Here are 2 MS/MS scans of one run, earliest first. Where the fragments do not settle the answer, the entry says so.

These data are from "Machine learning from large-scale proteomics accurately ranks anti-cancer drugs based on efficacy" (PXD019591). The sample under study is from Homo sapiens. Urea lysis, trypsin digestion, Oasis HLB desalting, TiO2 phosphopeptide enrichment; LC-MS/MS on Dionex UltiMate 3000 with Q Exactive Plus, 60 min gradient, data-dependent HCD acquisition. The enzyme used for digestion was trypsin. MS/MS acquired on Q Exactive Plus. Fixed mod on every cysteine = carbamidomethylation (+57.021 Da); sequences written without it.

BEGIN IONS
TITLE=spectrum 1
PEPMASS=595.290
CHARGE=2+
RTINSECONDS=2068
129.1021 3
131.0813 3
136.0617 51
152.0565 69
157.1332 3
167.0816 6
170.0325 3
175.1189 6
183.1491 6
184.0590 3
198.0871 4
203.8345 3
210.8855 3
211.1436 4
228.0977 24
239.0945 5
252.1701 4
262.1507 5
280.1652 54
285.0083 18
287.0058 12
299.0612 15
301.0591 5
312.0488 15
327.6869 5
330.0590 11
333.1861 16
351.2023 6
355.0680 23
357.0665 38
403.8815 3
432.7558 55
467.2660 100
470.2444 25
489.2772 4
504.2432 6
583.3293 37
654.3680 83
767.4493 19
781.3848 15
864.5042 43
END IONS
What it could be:
  SAS[+79.9663]PLALHASR (prob. 98%)
Formula: C47H81N16O18P
Bond coverage: 8 of 10
Source protein: MICAL-like protein 1 (MICALL1, Q8N3F8)
Annotated peaks: 131.08 a2; 175.12 y1; 183.15 int. PL-CO; 211.14 int. PL; 228.10 b3-H3PO4; 262.15 y2; 327.69 y6²⁺; 333.19 y3; 432.76 y8²⁺; 467.27 y9-H3PO4²⁺; 470.24 y4; 583.33 y5; 654.37 y6; 767.45 y7; 864.50 y8

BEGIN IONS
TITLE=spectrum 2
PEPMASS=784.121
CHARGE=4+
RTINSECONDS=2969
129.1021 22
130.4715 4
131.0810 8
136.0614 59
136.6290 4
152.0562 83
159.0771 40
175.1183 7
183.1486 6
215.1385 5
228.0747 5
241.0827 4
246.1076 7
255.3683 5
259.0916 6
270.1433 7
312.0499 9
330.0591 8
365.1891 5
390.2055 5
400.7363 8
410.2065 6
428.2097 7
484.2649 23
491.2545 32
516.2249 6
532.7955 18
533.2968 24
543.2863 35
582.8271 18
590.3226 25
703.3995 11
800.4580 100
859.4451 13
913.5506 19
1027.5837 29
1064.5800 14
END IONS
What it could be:
  TGSSLLKEEEEDGQEGS[+79.9663]IHNLPLVTSQR (prob. 70%)
  TGSS[+79.9663]LLKEEEEDGQEGSIHNLPLVTSQR (prob. 15%)
These differ only in where the modification sits.
Source protein: WD repeat and HMG-box DNA-binding protein 1 (WDHD1, O75717)
Annotated peaks, assuming the first: 131.08 a2; 159.08 b2; 175.12 y1; 241.08 int. EE-H2O; 246.11 b3; 259.09 int. EE; 365.19 int. IHN; 390.21 y3; 400.74 y7²⁺; 428.21 b5-H2O; 491.25 y4; 516.22 int. KEEE; 582.83 y10²⁺; 590.32 y5; 703.40 y6; 800.46 y7; 859.45 y16-H3PO4²⁺; 913.55 y8; 1027.58 y9